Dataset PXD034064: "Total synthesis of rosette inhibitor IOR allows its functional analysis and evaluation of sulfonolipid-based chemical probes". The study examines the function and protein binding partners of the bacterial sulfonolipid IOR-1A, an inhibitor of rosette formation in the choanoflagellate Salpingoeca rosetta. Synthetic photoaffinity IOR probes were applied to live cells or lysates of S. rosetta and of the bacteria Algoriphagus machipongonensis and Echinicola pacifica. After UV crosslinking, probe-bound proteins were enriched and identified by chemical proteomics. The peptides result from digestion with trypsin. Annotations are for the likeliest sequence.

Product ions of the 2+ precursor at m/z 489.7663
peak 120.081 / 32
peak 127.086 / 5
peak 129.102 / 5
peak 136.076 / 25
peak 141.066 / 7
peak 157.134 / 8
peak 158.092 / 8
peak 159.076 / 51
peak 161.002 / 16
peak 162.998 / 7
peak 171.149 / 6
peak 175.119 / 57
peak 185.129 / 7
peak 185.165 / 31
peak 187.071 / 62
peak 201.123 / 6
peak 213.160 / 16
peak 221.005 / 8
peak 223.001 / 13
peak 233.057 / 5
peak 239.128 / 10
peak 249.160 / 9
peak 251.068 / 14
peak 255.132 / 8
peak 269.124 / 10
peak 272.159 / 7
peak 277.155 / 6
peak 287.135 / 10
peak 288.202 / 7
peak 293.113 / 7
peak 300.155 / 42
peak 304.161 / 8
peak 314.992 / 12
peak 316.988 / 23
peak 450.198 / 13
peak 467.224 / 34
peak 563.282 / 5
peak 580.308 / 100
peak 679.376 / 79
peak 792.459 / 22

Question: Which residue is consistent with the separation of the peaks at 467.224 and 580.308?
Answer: Delta = 113.084; match: leucine or isoleucine (L/I) (residue mass 113.084).

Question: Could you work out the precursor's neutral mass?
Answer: Applying (m/z − 1.00728) × 2 yields 977.518 Da.

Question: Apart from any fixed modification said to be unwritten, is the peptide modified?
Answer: Negative.

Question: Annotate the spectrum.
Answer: 175.12 (y1), 304.16 (y2), 467.22 (y3), 580.31 (y4), 679.38 (y5), 792.46 (y6), 187.07 (b2), 300.16 (b3), 158.09 (y1-17), 287.14 (y2-17), 450.20 (y3-17), 563.28 (y4-17), 159.08 (a2), 272.16 (a3), 157.13 (int(AL-28)), 185.13 (int(AL)), 185.17 (int(LV-28)), 213.16 (int(LV)), 249.16 (int(LY-28)), 277.16 (int(LY)), 293.11 (int(YE)), 136.08 (immonium Y)

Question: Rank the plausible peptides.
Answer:
  DALVLYER (confidence 0.99)

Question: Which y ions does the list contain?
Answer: y1, y2, y3, y4, y5 and y6.

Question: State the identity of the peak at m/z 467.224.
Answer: What appears at m/z 467.224 is y3, namely the last 3 residues (YER), charge 1+.